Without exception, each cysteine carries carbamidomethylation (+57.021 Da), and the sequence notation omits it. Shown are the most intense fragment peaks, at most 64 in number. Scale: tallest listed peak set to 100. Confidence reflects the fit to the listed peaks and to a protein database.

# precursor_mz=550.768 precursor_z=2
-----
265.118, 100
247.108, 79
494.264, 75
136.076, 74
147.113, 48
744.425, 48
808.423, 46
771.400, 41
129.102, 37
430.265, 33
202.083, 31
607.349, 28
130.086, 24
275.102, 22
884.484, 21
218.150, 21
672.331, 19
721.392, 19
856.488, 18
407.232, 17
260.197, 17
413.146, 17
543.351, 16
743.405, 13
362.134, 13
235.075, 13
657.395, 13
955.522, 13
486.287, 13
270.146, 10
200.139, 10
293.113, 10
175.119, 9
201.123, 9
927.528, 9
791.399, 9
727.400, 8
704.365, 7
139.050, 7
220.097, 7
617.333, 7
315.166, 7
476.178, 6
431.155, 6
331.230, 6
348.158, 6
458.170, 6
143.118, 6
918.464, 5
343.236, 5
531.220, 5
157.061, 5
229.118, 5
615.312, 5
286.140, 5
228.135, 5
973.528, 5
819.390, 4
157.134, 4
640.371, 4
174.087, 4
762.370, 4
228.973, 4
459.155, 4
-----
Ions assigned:
- 147.113: y1 +K
- 260.197: y2 +I
- 407.232: y3 +M[+15.9949]
- 494.264: y4 +S
- 607.349: y5 +I
- 721.392: y6 +N
- 808.423: y7 +S
- 293.113: b2 +EY
- 129.102: y1-H2O
- 130.086: y1-NH3
- 343.236: y3-CH4SO
- 430.265: y4-CH4SO
- 543.351: y5-CH4SO
- 657.395: y6-CH4SO
- 704.365: y6-NH3
- 744.425: y7-CH4SO
- 791.399: y7-NH3
- 275.102: b2-H2O
- 362.134: b3-H2O
- 476.178: b4-H2O
- 265.118: a2
- 174.087: int. SN-CO
- 200.139: int. NI-CO
- 201.123: int. IS
- 202.083: int. SN
- 228.135: int. NI
- 235.075: int. SM[+15.9949]
- 315.166: int. SNI
- 348.158: int. ISM[+15.9949]
- 136.076: imm Y
Assignment: EYSNISM[+15.9949]IK
Conf.: almost certain, 99%
Could also be: none close
Molecular formula: C47H77N11O17S; Calculated mass: 1099.5220 Da; Intensity explained: 66%; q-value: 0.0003; Precursor neutral mass: 1099.521 Da

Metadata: The sample: organism: Metallosphaera javensis; material: whole cells; treatment: none (host monoculture). Enzyme: trypsin. Acquisition: HCD on Orbitrap Exploris 480.